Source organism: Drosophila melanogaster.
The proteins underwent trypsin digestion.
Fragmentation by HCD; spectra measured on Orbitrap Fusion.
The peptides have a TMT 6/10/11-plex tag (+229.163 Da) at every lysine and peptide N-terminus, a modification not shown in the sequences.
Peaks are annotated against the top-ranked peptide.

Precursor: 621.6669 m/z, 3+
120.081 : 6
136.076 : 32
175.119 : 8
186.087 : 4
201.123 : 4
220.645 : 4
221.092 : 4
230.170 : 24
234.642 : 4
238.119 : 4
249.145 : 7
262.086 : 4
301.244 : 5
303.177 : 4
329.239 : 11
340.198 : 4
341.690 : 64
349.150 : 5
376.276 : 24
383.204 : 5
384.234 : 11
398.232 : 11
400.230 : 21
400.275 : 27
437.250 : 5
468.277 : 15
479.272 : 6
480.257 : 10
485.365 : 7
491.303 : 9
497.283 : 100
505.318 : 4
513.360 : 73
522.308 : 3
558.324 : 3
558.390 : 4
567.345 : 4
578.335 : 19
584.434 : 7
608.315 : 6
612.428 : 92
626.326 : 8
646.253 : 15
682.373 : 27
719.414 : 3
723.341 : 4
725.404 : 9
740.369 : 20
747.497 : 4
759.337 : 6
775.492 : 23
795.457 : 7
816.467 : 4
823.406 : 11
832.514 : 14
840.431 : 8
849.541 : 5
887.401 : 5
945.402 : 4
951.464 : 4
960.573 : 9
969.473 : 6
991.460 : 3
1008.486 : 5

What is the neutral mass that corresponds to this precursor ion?
That works out to 1861.979 Da: (m/z − 1.00728) × 3.

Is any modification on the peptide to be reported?
No, there is none to report.

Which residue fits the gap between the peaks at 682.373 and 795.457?
The step is 113.084; leucine or isoleucine (L/I) has residue mass 113.084 and matches it.

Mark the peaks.
376.276 y1 +K
491.303 y2 +D
578.335 y3 +S
725.404 y4 +F
840.431 y5 +D
969.473 y6 +E
468.277 b2 +TH
234.642 b2^2+
567.345 b3 +V
682.373 b4 +D
341.690 b4^2+
795.457 b5 +I
398.232 b5^2+
823.406 y5-NH3
951.464 y6-H2O
120.081 Imm-F
230.170 intact tag

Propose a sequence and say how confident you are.
1. THVDIVEDFSDK - secure

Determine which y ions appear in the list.
y1, y2, y3, y4, y5 and y6.